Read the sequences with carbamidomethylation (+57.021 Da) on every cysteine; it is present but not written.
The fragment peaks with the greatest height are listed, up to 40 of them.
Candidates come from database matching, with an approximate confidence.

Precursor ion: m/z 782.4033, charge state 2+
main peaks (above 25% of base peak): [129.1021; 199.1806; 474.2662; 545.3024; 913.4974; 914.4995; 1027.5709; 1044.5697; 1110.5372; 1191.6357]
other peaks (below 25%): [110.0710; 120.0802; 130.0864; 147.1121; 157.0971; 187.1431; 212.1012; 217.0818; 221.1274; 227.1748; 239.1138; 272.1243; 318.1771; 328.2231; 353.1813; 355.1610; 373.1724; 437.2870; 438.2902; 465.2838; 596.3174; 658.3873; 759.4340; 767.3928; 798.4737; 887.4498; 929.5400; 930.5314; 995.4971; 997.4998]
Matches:
- GVDTFN[Deamidated]GLTLAGVGNK - 0.98
PTMs: deamidation on N6; Elemental formula: C68H110N18O24; Intensity explained: 52%; Cleavages seen: 11 of 15; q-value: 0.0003; Observed mass: 1562.792 Da; Order not shown by the fragments: G1-V2, G7-L8, G12-V13, G14-N15
Annotated peaks: imm. F at 120.0802, a2 at 129.1021, y1-NH3 at 130.0864, y1 at 147.1121, b2 at 157.0971, int(DT) at 217.0818, b3 at 272.1243, y3 at 318.1771, int(LTL) at 328.2231, b4-H2O at 355.1610, b4 at 373.1724, y5 at 474.2662, y6 at 545.3024, y12++ at 596.3174, y7 at 658.3873, y8 at 759.4340, y10 at 929.5400, y11 at 1044.5697, y12 at 1191.6357

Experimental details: The sample material stems from Flavobacterium johnsoniae. The sample: strain: CJ1827 (streptomycin-resistant derivative of ATCC 17061); material: cell lysate; medium: Casitone Yeast Extract (CYE); extract: anti-GFP co-immunoprecipitation after DSSO cross-linking. Proteins were subjected to digestion with trypsin. The data come from Q Exactive Plus. The software merged each recognised isotope cluster into one peak at charge 1.